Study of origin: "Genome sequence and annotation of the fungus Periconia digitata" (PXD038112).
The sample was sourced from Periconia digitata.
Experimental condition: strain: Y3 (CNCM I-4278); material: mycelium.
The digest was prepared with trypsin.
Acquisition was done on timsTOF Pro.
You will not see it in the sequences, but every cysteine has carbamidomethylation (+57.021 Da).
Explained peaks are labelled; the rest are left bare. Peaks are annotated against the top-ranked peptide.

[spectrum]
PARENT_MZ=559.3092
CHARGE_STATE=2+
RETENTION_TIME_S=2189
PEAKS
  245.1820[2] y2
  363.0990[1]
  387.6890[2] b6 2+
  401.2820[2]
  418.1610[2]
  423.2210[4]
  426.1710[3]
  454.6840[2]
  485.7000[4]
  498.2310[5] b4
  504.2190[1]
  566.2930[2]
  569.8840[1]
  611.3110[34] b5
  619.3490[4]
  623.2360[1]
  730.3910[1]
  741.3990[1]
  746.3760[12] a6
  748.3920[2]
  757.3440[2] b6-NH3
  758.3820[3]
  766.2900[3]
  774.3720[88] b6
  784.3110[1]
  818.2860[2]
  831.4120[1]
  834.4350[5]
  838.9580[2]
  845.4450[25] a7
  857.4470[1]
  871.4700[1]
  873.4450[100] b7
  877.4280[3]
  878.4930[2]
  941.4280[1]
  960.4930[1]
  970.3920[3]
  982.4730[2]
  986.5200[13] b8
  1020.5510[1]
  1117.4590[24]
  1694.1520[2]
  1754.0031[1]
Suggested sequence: RDPELYVLL
Estimated confidence: confident, 99%
Competing matches: none close
Elemental formula: C52H84N12O15
Cleavages seen: 5 of 8
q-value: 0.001
Order not shown by the fragments: R1-E4